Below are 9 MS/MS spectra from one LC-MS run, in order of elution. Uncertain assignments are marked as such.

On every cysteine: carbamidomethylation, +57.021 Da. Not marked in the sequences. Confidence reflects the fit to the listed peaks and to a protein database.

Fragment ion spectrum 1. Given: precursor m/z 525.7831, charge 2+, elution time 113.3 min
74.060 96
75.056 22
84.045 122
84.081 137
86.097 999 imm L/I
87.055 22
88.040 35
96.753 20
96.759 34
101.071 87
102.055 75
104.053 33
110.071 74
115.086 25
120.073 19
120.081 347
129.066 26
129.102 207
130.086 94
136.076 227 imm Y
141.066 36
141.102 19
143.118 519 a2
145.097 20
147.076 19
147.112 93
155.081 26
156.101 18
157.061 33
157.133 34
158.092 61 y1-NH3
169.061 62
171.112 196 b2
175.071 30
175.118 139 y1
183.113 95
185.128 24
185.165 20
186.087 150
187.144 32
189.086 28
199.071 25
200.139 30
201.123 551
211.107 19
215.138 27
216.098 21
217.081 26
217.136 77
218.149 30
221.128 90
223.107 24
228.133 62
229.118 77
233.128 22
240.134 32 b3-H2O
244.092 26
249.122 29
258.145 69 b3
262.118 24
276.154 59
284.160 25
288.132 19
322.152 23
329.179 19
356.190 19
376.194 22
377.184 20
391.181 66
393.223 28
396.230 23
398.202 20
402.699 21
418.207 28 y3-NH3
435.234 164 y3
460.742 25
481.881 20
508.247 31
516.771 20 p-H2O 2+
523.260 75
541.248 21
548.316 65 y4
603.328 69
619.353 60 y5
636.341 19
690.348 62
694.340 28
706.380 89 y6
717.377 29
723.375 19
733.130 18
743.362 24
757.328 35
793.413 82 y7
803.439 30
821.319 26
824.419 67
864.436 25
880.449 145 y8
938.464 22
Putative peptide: GISSSALPYR
Assignment confidence: confident, 99%
Molecular formula: C46H75N13O15
Error: +1.0 ppm
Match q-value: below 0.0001
Measured neutral mass: 1049.552 Da
Residues the ladder does not order: G1-I2, P8-Y9

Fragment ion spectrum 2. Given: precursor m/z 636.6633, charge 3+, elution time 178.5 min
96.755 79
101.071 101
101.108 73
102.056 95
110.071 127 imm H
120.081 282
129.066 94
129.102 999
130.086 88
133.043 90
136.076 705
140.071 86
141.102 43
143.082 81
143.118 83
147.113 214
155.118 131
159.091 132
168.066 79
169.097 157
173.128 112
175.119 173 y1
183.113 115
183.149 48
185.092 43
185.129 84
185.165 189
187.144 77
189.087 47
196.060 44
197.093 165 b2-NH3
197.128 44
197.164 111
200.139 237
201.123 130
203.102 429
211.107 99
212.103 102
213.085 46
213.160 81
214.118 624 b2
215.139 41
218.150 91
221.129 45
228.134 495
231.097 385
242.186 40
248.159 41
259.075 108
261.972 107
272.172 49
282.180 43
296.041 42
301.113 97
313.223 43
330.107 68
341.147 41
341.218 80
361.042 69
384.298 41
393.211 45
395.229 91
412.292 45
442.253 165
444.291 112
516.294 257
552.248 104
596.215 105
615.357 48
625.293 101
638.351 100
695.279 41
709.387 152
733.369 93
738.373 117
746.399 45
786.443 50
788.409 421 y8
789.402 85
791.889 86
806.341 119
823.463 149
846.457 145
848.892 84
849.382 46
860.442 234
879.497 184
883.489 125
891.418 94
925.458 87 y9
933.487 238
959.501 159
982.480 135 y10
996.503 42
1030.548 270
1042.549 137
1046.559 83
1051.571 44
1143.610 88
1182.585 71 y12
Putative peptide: VNIDGGAVSLGHPIGMSGAR
Assignment confidence: probable, 90%
Molecular formula: C80H134N26O26S
Error: -0.1 ppm
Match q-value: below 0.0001
Measured neutral mass: 1906.968 Da
Residues the ladder does not order: V1-N2, I3-V8, S9-L10, P13-A19
Likely interfering peptide: KLAVNMVPFPR, 2+, precursor 636.37. Ions: b2 242.19, y2 272.17, b3 313.22, b4 412.29, y4 516.29, y5 615.36, y6 746.40, y7 860.44, y9 1030.55

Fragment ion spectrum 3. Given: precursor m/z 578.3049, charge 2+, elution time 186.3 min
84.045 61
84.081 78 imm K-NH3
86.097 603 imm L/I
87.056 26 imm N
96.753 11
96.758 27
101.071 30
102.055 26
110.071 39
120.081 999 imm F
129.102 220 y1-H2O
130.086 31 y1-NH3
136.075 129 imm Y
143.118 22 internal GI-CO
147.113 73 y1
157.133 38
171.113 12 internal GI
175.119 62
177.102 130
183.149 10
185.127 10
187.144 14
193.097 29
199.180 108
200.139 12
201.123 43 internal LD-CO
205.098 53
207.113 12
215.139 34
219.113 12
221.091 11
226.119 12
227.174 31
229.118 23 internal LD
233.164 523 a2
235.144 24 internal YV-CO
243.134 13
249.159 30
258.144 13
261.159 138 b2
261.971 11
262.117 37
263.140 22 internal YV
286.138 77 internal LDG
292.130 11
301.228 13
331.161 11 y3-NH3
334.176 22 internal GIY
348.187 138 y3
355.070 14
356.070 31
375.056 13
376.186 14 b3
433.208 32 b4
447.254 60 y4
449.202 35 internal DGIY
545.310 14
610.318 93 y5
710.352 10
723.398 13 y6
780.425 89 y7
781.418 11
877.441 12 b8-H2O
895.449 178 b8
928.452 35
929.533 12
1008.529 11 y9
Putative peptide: FLDGIYVSNK
Assignment confidence: confident, 99%
Molecular formula: C54H82N12O16
Error: -1.7 ppm
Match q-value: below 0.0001
Measured neutral mass: 1154.595 Da
Residues the ladder does not order: none

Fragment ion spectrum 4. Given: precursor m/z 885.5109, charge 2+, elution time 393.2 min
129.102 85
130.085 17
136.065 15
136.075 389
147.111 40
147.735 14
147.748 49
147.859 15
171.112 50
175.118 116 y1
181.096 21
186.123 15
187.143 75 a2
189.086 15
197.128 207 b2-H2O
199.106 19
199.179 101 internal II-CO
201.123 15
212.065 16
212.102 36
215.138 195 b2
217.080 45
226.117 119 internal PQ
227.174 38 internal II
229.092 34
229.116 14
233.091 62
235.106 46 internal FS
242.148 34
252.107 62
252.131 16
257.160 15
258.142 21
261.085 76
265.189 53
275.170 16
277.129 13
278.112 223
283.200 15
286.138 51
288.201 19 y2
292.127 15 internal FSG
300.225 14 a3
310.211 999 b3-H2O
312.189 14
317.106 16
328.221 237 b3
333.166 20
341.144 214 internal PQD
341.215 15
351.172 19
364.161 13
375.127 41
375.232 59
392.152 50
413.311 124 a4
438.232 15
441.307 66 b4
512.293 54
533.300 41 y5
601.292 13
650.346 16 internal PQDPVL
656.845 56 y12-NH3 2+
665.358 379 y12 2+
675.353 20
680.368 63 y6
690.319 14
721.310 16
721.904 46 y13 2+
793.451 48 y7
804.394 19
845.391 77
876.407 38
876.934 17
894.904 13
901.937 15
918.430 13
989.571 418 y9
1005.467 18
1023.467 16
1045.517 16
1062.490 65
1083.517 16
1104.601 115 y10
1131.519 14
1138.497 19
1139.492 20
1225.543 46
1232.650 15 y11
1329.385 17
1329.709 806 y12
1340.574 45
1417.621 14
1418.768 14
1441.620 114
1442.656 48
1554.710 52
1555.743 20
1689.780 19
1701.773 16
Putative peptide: ITIIPQDPVLFSGTLR
Assignment confidence: confident, 99%
Molecular formula: C82H136N20O23
Error: -0.8 ppm
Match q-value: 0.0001
Measured neutral mass: 1769.007 Da
Residues the ladder does not order: I1-T2, P8-V9, S12-T14
Likely interfering peptide: YNNPTAGFSFITDYGSNEYHSIR, 3+, precursor 885.07. Ions: b2 278.11, y3 375.23, b3 392.15, y4 512.29, y5 675.35, y6 804.39, y8 1005.47, y9 1062.49, y11 1340.57, y12 1441.62, y13 1554.71, y14 1701.77

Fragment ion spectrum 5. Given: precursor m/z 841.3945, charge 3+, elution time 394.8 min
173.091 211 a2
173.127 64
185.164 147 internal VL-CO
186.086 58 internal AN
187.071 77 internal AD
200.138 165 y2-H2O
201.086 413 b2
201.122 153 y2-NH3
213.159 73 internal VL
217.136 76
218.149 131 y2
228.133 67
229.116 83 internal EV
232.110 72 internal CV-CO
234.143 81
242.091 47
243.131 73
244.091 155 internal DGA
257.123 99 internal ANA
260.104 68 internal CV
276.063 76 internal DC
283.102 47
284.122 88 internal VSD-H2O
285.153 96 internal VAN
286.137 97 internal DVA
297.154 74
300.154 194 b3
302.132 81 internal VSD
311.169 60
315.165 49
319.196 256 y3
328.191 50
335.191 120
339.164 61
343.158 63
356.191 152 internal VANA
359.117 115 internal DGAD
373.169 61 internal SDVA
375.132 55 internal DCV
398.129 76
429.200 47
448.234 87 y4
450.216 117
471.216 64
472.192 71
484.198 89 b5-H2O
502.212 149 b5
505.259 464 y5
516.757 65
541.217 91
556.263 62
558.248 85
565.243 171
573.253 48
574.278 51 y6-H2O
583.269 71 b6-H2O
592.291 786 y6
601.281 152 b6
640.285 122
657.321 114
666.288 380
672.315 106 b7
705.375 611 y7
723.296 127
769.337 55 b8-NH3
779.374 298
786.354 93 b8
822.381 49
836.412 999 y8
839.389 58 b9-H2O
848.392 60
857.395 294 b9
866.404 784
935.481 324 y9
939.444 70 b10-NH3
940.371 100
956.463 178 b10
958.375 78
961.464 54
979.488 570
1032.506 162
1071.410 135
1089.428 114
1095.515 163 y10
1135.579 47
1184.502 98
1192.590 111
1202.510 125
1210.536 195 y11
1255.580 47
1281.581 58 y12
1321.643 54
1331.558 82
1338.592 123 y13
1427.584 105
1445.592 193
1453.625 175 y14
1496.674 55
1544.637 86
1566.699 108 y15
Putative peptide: AEVSDVANAVLDGADCVMLSGETAK
Assignment confidence: confident, 99%
Molecular formula: C103H172N28O41S2
Error: -2.4 ppm
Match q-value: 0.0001
Measured neutral mass: 2521.162 Da
Residues the ladder does not order: A1-E2, S4-D5, A24-K25

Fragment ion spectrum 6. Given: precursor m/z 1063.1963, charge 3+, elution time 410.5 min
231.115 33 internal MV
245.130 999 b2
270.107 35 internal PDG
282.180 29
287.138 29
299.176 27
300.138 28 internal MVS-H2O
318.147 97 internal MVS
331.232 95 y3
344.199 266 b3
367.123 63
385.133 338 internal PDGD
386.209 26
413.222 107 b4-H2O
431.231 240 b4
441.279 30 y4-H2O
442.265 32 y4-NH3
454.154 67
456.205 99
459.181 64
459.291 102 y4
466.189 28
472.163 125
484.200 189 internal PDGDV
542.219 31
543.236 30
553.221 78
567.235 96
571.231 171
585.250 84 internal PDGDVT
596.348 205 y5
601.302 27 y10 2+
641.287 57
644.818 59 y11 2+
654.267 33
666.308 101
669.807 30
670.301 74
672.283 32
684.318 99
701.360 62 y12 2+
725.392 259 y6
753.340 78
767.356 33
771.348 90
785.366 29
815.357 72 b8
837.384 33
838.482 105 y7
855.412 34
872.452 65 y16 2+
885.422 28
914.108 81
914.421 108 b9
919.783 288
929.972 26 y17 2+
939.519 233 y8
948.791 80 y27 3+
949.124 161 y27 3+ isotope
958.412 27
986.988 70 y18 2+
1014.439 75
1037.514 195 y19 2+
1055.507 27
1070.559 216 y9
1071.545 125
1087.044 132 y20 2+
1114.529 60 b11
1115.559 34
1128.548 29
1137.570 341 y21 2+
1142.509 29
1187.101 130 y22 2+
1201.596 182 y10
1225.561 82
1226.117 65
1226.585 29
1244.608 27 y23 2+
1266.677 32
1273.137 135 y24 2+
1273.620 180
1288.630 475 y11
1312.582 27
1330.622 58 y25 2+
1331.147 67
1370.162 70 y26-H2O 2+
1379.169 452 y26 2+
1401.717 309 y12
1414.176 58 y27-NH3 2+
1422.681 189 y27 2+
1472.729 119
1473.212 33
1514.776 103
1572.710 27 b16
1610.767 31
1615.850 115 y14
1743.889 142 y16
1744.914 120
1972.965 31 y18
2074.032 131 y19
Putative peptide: IMVSPDGDVTVTNDGATILSMMTIEHQIAK
Assignment confidence: confident, 99%
Molecular formula: C135H227N35O47S3
Error: +1.9 ppm
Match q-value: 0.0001
Measured neutral mass: 3186.567 Da
Residues the ladder does not order: I1-M2, G15-A16, T17-I18, I28-K30

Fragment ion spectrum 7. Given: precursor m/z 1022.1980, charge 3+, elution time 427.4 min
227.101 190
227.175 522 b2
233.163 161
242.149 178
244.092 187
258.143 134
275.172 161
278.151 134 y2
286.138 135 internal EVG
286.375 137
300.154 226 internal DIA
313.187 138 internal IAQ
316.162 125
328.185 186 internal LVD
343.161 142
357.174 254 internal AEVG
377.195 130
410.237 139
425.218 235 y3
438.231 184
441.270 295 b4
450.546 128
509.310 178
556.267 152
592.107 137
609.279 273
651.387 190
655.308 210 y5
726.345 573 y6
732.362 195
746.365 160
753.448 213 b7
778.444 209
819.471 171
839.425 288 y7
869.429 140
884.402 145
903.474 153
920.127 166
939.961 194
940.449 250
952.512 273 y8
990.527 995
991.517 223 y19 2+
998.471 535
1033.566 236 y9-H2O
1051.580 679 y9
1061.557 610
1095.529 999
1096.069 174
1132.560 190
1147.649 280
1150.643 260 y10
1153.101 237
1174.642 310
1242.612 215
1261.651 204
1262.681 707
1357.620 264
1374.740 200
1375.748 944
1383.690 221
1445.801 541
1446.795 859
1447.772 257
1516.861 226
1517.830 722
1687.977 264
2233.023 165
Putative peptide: ILVDIAQSQDAEVGDGTTTVVLLATEFMK
Assignment confidence: probable, 90%
Molecular formula: C134H222N32O47S
Error: +1.2 ppm
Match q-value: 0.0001
Measured neutral mass: 3063.572 Da
Residues the ladder does not order: V3-D4, I5-Q7, S8-D10, A11-T19, T25-E26, M28-K29

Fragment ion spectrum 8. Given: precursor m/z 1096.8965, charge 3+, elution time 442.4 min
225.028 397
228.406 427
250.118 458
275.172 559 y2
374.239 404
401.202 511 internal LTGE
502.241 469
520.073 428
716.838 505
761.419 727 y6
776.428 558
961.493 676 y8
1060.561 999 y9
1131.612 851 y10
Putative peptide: TQDEEVGDGTTSVIVLTGELLAVAEPFLEQK
Assignment confidence: possible, 60%
Measured neutral mass: 3287.668 Da

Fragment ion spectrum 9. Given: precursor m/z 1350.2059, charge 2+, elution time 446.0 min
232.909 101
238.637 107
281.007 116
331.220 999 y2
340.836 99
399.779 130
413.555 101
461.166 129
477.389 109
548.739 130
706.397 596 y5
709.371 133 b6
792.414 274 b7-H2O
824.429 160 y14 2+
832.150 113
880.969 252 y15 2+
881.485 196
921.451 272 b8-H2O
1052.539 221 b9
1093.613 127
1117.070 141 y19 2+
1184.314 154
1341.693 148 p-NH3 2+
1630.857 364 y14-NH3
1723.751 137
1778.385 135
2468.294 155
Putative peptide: [Gln->pyro-Glu]-QLLEELTELPVMVELASDFLDRR
Assignment confidence: probable, 90%
Molecular formula: C120H195N29O39S
Error: +3.1 ppm
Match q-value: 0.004
Measured neutral mass: 2698.397 Da
Residues the ladder does not order: Q1-E4, E5-L6, T7-E8, P10-D18, F19-D21

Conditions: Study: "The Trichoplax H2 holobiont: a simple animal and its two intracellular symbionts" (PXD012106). Organism: Trichoplax sp. H2. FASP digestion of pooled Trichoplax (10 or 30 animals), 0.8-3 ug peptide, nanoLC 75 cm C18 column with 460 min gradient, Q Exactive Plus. The sample: material: whole animals. The peptides result from digestion with trypsin. Frag. method: HCD.